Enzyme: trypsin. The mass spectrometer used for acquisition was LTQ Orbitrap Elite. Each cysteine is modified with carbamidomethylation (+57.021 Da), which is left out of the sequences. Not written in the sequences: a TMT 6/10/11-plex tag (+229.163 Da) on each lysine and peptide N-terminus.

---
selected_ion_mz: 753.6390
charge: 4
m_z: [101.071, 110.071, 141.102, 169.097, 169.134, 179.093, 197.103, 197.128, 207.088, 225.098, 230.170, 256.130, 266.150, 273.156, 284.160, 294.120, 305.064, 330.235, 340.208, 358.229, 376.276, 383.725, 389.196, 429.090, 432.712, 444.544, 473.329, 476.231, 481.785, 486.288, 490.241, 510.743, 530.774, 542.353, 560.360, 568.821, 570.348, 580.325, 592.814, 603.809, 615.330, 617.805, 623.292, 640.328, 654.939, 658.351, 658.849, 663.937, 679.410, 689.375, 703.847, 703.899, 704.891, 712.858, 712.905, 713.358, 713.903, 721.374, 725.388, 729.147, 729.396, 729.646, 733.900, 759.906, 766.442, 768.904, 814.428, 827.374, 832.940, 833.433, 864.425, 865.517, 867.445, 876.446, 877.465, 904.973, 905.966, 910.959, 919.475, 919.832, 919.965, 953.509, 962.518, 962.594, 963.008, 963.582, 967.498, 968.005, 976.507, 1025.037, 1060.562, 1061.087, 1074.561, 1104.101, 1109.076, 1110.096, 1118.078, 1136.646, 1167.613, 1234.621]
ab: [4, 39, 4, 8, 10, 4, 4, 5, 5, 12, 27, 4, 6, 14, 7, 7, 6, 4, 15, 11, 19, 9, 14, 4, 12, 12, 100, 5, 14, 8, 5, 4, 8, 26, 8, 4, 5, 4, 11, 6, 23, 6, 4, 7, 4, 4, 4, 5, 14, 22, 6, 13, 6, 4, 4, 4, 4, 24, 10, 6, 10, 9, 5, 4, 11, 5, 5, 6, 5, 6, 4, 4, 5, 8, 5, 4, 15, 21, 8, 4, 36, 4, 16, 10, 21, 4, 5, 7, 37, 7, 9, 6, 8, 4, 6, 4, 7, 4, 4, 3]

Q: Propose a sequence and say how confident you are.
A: QQEPSTQRPPASQSSLPVSHS[+79.9663]PK
Probability correct: 0.99
Could also be: -

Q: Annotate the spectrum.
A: 101.071 is imm Q | 110.071 is imm H | 141.102 is internal-PA-CO | 169.097 is internal-PA | 169.134 is internal-PV-CO | 197.103 is internal-SH-CO | 197.128 is internal-PV | 207.088 is internal-SH-H2O | 225.098 is internal-SH | 230.170 is cleaved tag | 256.130 is internal-PAS | 266.150 is internal-PPA | 284.160 is internal-PVS | 305.064 is internal-HS[+79.9663] | 330.235 is a(1) | 340.208 is y(4)-H3PO4(2+) | 358.229 is b(1) | 376.276 is y(1) | 383.725 is y(5)-H3PO4(2+) | 389.196 is y(4)(2+) | 432.712 is y(5)(2+) | 473.329 is y(2) | 481.785 is y(7)-H3PO4(2+) | 486.288 is b(2) | 530.774 is y(7)(2+) | 542.353 is y(3)-H3PO4 | 592.814 is b(8)(2+) | 615.330 is b(3) | 640.328 is y(3) | 679.410 is y(4)-H3PO4 | 725.388 is b(11)(2+) | 729.147 is p-H3PO4(4+) | 729.396 is p-H3PO4(4+)+i | 729.646 is p-H3PO4(4+)+2i | 766.442 is y(5)-H3PO4 | 768.904 is b(12)(2+) | 832.940 is b(13)(2+) | 864.425 is y(5) | 865.517 is y(6)-H3PO4 | 867.445 is b(14)-H2O(2+) | 876.446 is b(14)(2+) | 910.959 is b(15)-H2O(2+) | 919.965 is b(15)(2+) | 967.498 is b(16)-H2O(2+) | 968.005 is b(16)-H2O(2+)+i | 976.507 is b(16)(2+) | 1025.037 is b(17)(2+) | 1074.561 is b(18)(2+) | 1109.076 is b(19)-H2O(2+) | 1118.078 is b(19)(2+)

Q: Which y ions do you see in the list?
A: y1, y2, y3, y4, y5 and y7.

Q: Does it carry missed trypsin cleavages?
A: No site was missed.

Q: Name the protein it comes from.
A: Structure-specific endonuclease subunit SLX4 (Slx4, F1LU18), residues 508 to 530; the same sequence is also encoded elsewhere (other genes: 1).

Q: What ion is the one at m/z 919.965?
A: For m/z 919.965, the assignment is b(15)(2+): the first 15 residues (QQEPSTQRPPASQSS), charge 2+.